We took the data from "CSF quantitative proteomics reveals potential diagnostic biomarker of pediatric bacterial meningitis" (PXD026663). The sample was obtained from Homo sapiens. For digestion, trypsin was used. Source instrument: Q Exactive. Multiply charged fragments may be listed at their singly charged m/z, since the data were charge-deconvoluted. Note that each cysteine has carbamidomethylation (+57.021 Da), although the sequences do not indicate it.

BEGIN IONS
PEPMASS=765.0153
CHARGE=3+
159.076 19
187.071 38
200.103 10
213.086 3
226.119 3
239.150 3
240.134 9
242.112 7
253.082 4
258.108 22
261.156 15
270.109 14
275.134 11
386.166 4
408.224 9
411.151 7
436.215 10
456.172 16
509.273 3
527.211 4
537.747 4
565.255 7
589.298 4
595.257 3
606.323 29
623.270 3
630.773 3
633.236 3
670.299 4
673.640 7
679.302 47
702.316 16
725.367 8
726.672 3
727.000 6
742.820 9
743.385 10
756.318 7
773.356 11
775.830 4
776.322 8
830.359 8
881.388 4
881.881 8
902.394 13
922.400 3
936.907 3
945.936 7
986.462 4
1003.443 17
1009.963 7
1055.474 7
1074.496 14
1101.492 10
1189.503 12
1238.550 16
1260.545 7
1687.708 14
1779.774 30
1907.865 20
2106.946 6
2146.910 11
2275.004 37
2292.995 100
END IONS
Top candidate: unknown
Precursor neutral mass: 2292.024 Da